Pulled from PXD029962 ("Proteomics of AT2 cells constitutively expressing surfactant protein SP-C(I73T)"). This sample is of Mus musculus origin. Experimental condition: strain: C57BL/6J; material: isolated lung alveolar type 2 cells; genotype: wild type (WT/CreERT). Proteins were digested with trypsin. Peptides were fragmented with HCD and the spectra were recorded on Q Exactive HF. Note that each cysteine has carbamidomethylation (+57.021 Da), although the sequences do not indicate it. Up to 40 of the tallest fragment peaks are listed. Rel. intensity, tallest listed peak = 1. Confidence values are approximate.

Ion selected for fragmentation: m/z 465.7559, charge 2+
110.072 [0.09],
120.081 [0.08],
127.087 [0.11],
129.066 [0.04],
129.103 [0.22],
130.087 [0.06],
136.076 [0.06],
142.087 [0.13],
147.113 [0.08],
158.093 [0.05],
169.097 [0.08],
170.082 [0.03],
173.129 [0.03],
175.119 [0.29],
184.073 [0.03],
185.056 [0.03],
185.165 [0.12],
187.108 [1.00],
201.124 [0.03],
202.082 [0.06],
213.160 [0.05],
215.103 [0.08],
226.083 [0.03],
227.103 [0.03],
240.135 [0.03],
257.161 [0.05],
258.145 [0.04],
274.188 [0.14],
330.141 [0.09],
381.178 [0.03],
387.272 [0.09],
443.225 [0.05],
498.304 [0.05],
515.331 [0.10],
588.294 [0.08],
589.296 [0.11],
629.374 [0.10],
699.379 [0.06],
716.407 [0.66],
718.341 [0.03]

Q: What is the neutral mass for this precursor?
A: The expression (m/z − 1.00728) × 2 evaluates to 929.497 Da.

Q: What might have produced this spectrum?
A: DVSNQIVR (prob. 0.99)

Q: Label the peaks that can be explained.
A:
175.119  y1+
274.188  y2+
387.272  y3+
515.331  y4+
629.374  y5+
716.407  y6+
215.103  b2+
158.093  y1-NH3+
257.161  y2-NH3+
498.304  y4-NH3+
699.379  y6-NH3+
187.108  a2+
184.073  int SN-H2O
185.165  int IV-CO
202.082  int SN
213.160  int IV
330.141  int SNQ
443.225  int SNQI

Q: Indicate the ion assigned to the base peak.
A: That's a2+ at m/z 187.108, in other words the first 2 residues (DV), charge 1+, minus CO.